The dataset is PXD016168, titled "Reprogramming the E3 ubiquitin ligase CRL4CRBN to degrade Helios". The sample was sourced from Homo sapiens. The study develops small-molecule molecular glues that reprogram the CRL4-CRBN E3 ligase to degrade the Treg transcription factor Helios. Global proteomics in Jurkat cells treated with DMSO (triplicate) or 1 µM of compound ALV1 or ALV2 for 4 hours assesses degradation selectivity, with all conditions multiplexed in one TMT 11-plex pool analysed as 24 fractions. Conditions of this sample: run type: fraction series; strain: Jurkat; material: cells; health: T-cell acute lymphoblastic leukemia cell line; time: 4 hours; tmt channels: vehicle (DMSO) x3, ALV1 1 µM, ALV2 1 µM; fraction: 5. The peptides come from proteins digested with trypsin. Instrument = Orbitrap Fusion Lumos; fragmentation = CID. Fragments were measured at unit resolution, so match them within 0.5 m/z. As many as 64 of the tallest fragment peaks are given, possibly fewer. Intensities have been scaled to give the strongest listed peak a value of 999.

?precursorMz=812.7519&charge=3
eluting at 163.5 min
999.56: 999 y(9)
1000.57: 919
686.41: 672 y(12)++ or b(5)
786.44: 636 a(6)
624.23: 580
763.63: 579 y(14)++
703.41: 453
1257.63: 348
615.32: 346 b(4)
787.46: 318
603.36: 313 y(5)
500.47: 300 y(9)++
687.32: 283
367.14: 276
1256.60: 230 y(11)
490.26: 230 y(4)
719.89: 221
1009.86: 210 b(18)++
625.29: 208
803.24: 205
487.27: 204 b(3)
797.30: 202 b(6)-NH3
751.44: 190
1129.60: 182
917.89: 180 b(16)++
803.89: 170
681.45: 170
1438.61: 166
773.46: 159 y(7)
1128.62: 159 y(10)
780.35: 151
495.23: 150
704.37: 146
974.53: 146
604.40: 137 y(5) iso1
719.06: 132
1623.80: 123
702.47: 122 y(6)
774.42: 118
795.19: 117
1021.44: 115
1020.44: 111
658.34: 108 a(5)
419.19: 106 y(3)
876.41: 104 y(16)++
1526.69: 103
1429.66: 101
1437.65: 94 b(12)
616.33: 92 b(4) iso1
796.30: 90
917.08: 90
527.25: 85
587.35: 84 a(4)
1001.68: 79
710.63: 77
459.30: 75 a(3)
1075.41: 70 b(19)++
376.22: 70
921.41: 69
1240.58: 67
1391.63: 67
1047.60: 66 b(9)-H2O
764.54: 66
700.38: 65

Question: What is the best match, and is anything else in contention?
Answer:
  [TMT6plex]-AGEQAQPPGDQEPEAVLAMLR (confidence 0.99)

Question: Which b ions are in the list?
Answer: b3, b4, b12, b16, b18 and b19.

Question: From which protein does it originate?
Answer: Integrator complex assembly factor BRAT1 (BRAT1, Q6PJG6), residues 757 to 777.

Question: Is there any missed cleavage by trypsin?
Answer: None present.